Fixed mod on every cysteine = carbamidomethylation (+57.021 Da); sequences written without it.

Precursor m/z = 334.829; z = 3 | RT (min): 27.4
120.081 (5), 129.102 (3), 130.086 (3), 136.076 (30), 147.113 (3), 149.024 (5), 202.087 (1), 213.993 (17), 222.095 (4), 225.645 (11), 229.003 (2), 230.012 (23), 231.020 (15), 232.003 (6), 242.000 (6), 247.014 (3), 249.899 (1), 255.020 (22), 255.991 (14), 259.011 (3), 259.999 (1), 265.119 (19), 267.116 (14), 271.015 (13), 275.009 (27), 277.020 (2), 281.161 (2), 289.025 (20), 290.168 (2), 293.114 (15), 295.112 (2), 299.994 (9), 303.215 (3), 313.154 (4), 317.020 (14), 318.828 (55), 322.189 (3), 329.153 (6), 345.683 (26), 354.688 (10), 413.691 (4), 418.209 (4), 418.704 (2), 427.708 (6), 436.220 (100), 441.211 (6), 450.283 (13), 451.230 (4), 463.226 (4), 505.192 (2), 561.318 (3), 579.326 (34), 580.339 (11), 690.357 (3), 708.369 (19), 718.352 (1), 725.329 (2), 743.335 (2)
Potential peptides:
* MYEEFRK | 99%
Modified residues: none
Chemical formula: C45H67N11O13S
Calculated monoisotopic mass: 1001.4641 Da
Explained intensity: 51%
Bond coverage: 6 of 6
Protein: Ectonucleotide pyrophosphatase/phosphodiesterase family member 3 (ENPP3, O14638)
Residues: 717-723
Fragment matches: imm(F) (120.081); y1-H2O (129.102); y1-NH3 (130.086); imm(Y) (136.076); y1 (147.113); y3^2 (225.645); internal YE-CO (265.119); a2 (267.116); y4-H2O^2 (281.161); y4^2 (290.168); internal YE (293.114); b2 (295.112); y2 (303.215); precursor-NH3^3 (329.153); y5-H2O^2 (345.683); y5^2 (354.688); y6-NH3^2 (427.708); y6^2 (436.220); y3 (450.283); y4-H2O (561.318); y4 (579.326); y5-H2O (690.357); y5 (708.369)

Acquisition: The biological material was derived from Homo sapiens. Precursors were fragmented using HCD.